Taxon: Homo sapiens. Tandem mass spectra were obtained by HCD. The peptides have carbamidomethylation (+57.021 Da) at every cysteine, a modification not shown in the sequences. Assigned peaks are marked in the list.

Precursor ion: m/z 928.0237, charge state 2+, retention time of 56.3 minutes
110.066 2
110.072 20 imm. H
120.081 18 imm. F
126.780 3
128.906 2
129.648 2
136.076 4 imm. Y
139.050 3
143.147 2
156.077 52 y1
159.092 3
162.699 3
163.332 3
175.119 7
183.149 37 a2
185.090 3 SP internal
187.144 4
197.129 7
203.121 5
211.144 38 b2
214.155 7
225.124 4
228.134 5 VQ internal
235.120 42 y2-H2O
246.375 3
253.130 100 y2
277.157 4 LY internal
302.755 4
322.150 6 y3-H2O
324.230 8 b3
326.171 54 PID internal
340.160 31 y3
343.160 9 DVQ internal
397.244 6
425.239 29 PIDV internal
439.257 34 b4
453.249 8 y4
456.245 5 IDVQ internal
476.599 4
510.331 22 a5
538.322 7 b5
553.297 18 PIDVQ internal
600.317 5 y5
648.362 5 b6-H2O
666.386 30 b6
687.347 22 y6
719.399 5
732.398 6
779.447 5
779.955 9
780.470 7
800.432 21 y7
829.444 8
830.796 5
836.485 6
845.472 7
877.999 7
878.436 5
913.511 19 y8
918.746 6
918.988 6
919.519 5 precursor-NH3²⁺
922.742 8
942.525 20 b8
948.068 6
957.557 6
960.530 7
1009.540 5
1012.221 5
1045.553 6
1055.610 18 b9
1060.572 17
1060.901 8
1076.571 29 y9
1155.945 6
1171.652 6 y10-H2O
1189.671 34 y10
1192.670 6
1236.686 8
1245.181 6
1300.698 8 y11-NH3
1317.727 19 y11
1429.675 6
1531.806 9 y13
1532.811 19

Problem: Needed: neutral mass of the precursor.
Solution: 1854.033 Da, obtained as 2 × (m/z − 1.00728).

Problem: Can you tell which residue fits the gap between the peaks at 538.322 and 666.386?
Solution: Gap: 128.064 | Match: glutamine (Q) | Residue mass: 128.059

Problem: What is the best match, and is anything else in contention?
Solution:
  LPIDVQLYILSFLSPH	99%

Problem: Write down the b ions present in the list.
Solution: b2, b3, b4, b5, b6, b8 and b9.